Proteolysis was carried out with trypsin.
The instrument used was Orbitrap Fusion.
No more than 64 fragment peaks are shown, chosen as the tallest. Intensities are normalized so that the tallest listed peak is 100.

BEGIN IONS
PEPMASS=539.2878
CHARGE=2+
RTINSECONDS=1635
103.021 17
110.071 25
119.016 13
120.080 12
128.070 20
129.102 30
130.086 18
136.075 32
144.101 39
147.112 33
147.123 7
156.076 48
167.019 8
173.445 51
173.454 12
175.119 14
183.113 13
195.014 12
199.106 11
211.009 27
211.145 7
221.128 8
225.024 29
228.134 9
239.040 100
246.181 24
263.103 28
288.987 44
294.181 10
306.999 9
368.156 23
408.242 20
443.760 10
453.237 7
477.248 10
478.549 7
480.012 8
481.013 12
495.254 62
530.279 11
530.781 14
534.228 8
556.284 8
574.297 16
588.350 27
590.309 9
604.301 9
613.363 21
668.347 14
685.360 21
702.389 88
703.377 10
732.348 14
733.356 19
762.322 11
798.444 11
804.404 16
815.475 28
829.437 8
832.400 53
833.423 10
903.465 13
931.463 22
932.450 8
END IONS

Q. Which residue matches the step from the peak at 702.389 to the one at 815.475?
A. The residue mass of leucine or isoleucine (L/I) is 113.084, which matches the gap of 113.086.

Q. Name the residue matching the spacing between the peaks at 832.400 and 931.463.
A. The peaks are 99.063 apart, matching valine (V) with residue mass 99.068.

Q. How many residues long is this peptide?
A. Peptide length = 9 residues.

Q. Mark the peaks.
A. 147.112 y1, 246.181 y2, 588.350 y5, 702.389 y6, 815.475 y7, 408.242 y7²⁺, 443.760 y8²⁺, 263.103 b2, 832.400 b7, 931.463 b8, 129.102 y1-H2O, 130.086 y1-NH3, 685.360 y6-NH3, 798.444 y7-NH3, 804.404 a7, 903.465 a8, 530.279 precursor-H2O²⁺, 530.781 precursor-NH3²⁺, 136.075 Imm-Y

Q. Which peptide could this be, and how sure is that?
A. [+27.9949]-YALNGREVK (85%)